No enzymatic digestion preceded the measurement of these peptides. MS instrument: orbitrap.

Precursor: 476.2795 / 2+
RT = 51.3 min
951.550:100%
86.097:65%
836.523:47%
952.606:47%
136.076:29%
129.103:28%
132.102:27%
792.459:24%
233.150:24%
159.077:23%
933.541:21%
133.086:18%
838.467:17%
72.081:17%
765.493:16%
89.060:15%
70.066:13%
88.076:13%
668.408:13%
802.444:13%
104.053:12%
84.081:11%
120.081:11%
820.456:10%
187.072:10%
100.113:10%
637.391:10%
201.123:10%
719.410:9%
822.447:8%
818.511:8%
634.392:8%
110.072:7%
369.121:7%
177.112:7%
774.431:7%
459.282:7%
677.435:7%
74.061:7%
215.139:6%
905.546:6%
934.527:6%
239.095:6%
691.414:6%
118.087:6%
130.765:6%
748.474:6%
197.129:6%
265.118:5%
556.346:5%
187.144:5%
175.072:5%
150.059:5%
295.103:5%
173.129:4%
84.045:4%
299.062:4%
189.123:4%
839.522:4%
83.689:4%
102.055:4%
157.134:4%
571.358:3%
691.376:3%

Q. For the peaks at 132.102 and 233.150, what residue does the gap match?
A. Gap of 101.048 observed, consistent with residue mass 101.048 for threonine (T).

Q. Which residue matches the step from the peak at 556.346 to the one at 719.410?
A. The spacing of 163.064 matches tyrosine (Y), whose residue mass is 163.063.

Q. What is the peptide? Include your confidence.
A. DAKKLYTL
ID confidence: confident, 99%
Other candidates: nothing close

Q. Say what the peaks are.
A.
74.061	immonium T
84.081	immonium K-NH3
86.097	immonium L/I
132.102	y1+
136.076	immonium Y
159.077	a2+
187.072	b2+
215.139	y2-H2O+
233.150	y2+
556.346	b5+
637.391	y5+
691.414	a6+
719.410	b6+
765.493	y6+
792.459	a7+
802.444	b7-H2O+
818.511	y7-H2O+
820.456	b7+
836.523	y7+
951.550	parent+

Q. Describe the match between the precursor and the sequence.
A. The expected m/z is 476.2791, making the error +0.8 ppm.

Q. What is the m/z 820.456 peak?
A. The peak at m/z 820.456 is assigned to b7+, which represents the first 7 residues (DAKKLYT), charge 1+.

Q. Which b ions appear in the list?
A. b2, b5, b6 and b7.

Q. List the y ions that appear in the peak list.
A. y1, y2, y5, y6 and y7.